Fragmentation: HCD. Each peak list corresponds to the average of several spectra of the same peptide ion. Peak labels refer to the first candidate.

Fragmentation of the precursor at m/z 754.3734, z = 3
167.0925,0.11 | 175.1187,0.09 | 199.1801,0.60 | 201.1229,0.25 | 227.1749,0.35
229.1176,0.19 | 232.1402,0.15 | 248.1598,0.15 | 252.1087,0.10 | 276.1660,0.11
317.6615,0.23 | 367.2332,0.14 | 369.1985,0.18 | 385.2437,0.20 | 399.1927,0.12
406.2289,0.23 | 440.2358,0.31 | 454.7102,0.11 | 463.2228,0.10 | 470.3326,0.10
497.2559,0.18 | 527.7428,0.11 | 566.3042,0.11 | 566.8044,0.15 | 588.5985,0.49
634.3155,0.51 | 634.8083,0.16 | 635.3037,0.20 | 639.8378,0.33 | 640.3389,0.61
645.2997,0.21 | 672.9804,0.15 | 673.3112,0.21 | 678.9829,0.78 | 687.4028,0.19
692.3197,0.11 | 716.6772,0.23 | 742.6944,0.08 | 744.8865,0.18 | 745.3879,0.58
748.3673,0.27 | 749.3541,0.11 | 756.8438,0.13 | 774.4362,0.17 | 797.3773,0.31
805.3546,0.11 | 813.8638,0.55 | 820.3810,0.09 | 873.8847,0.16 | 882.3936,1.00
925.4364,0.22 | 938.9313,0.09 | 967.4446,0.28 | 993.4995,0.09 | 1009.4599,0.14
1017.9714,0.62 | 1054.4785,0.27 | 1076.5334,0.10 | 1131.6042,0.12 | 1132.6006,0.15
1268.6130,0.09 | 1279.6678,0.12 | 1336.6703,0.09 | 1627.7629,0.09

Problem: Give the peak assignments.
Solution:
175.1187: y1 +R
232.1402: y2 +G
369.1985: y3 +H
440.2358: y4 +A
634.3155: y5 +H[+57.0215]
317.6615: y5(2+)
797.3773: y6 +Y
399.1927: y6(2+)
925.4364: y7 +Q
463.2228: y7(2+)
1054.4785: y8 +E
527.7428: y8(2+)
1268.6130: y10 +TI
634.8083: y10(2+)
692.3197: y11(2+) +D
756.8438: y12(2+) +E
813.8638: y13(2+) +N
882.3936: y14(2+) +H
938.9313: y15(2+) +I
967.4446: y16(2+) +G
645.2997: y16(3+)
1017.9714: y17(2+) +T
678.9829: y17(3+)
716.6772: y18(3+) +L
227.1749: b2 +LL
385.2437: b4 +TG
993.4995: b9
497.2559: b9(2+)
1336.6703: b12 +TIE
454.7102: y7-17(2+)
805.3546: y13-17(2+)
873.8847: y14-17(2+)
1009.4599: y17-17(2+)
367.2332: b4-18
1076.5334: b10-18
199.1801: a2
748.3673: p-18(3+)
252.1087: int(HN)
635.3037: y10(2+) isotope

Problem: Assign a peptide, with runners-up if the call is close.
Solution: LLTGIHNEDTIEQYH[+57.0215]AHGR, probability 0.95